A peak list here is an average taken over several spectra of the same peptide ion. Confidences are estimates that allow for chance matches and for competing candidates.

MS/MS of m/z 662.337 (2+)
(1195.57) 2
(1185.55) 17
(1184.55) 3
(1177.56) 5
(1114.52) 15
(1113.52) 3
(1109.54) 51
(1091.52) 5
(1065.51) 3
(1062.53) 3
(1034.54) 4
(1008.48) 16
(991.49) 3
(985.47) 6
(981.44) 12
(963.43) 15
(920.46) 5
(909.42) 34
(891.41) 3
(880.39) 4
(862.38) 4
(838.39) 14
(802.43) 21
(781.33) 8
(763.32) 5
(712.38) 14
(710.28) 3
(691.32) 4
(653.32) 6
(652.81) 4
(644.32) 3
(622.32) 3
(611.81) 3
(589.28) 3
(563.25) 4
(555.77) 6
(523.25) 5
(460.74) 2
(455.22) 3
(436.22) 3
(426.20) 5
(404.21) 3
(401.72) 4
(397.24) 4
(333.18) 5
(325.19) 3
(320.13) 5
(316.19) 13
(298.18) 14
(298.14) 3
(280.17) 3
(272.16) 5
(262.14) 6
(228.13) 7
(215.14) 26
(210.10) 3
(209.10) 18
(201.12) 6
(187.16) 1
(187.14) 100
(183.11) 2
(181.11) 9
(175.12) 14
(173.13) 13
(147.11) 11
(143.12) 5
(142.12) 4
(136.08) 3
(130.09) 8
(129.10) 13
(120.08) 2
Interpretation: TITVAFQHAADK plus a sodium ion in place of a proton (+21.982 Da), site not determined (very high)
Taxon: Escherichia coli
Matched peaks: a2 187.14; y10 1109.54; y8 909.42; b2 215.14; internal-HA 209.10; y9 1008.48; b3-H2O 298.18; y7 838.39; internal-TV-CO 173.13; b3 316.19; y1-H2O 129.10; y1 147.11; internal-HA-CO 181.11; y1-NH3 130.09; internal-TV 201.12; b11 1177.56; internal-TVA 272.16; y4 426.20; y10-H2O 1091.52; b4-H2O 397.24; y5 563.25; y6 691.32; internal-HA iso1 210.10; y8-H2O 891.41; y8++ 455.22; b11++ 589.28; y11++ 611.81; immonium F 120.08; internal-TV-H2O 183.11

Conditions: The material is from Escherichia coli. Precursor fragmentation: HCD.